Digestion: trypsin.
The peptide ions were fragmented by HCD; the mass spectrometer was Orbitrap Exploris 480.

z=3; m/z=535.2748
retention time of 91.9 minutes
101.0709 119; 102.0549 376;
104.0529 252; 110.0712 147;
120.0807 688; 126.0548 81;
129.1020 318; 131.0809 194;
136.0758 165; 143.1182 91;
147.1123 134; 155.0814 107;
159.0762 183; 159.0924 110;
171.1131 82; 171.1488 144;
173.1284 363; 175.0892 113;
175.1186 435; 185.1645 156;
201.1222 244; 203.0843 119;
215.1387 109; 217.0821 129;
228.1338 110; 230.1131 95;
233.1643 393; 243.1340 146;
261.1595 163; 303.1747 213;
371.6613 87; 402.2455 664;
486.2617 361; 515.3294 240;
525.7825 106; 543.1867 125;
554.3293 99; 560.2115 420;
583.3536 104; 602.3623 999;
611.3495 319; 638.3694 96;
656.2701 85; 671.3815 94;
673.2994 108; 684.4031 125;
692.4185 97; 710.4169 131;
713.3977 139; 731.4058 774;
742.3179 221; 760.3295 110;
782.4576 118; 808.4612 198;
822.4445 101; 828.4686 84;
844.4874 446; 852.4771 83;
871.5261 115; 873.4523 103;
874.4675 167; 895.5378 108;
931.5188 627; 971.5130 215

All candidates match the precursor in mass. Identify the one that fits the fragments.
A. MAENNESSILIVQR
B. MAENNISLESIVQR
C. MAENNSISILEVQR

Answer: B
b and y ions matched: 6 for A, 12 for B and 7 for C.

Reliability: near certain, 99%
Matched peaks:
  175.12 y1
  303.17 y2
  402.25 y3
  515.33 y4
  602.36 y5
  731.41 y6
  844.49 y7
  931.52 y8
  203.08 b2
  560.21 b5
  673.30 b6
  760.33 b7
  713.40 y6-H2O
  543.19 b5-NH3
  656.27 b6-NH3
  742.32 b7-H2O
  175.09 a2
  173.13 internal IS-CO
  201.12 internal IS
  215.14 internal LE-CO
  217.08 internal ES
  228.13 internal NI
  243.13 internal LE
  101.07 imm. Q
  102.05 imm. E
  104.05 imm. M